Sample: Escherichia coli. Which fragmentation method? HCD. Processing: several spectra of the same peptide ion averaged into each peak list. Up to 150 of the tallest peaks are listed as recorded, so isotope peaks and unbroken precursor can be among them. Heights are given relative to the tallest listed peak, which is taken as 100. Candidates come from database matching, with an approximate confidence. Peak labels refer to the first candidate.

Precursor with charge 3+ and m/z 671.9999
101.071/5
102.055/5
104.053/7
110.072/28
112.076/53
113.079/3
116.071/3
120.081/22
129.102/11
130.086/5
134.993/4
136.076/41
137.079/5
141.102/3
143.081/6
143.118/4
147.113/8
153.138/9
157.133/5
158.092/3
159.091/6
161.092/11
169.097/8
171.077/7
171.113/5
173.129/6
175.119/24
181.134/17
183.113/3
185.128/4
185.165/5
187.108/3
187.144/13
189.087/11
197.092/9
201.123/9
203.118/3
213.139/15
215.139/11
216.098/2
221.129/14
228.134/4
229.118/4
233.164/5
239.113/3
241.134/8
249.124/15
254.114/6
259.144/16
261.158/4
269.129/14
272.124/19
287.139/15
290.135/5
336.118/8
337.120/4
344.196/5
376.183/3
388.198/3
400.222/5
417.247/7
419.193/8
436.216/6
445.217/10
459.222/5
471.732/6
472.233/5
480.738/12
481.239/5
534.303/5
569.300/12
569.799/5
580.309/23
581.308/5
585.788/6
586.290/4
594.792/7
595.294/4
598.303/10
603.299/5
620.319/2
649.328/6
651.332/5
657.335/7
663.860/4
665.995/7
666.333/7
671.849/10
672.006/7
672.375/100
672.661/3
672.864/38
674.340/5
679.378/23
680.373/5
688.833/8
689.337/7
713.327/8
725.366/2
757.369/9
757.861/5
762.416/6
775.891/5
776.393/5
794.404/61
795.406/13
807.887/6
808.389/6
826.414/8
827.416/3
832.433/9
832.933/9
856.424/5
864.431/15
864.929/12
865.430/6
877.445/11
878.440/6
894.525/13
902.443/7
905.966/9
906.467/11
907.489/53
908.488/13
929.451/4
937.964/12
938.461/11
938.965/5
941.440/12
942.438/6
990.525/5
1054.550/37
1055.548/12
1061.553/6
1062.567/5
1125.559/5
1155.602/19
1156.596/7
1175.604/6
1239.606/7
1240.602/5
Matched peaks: 175.119 y1, 598.303 y4, 713.327 y5, 826.414 y6, 941.440 y7, 1125.559 y9, 1239.606 y10, 688.833 y11^2, 757.369 y12^2, 807.887 y13^2, 864.431 y14^2, 937.964 y15^2, 287.139 b2, 400.222 b3, 388.198 b6^2, 445.217 b7^2, 480.738 b8^2, 594.792 b10^2, 651.332 b11^2, 158.092 y1-NH3, 534.303 y4-CH4SO, 649.328 y5-CH4SO, 762.416 y6-CH4SO, 877.445 y7-CH4SO, 990.525 y8-CH4SO, 1061.553 y9-CH4SO, 1175.604 y10-CH4SO, 725.366 y12-CH4SO^2, 775.891 y13-CH4SO^2, 832.433 y14-CH4SO^2, 905.966 y15-CH4SO^2, 929.451 y15-NH3^2, 269.129 b2-H2O, 436.216 b7-H2O^2, 471.732 b8-H2O^2, 585.788 b10-H2O^2, 112.076 a1, 259.144 a2, 665.995 prec-H2O^3, 672.006 prec^3, 104.053 imm. M, 110.072 imm. H, 120.081 imm. F, 136.076 imm. Y, 113.079 a1 iso1, 137.079 imm. Y iso1, 472.233 b8-H2O^2 iso1, 481.239 b8^2 iso1, 586.290 b10-H2O^2 iso1, 595.294 b10^2 iso1, 666.333 prec-H2O^3 iso1, 689.337 y11^2 iso1, 757.861 y12^2 iso1, 776.393 y13-CH4SO^2 iso1, 808.389 y13^2 iso1, 827.416 y6 iso1, 832.933 y14-CH4SO^2 iso1, 864.929 y14^2 iso1, 865.430 y14^2 iso2, 878.440 y7-CH4SO iso1, 906.467 y15-CH4SO^2 iso1, 938.461 y15^2 iso1, 938.965 y15^2 iso2, 942.438 y7 iso1, 1062.567 y9-CH4SO iso1, 1240.602 y10 iso1
Candidates:
1. (+42.01)-PFITHHNALDLDM(+15.99)YLR, confident, 99%
Modifications: acetylation on the N-terminus and oxidation on M13 | Calculated monoisotopic mass: 2012.9778 Da | Share of listed intensity explained: 42%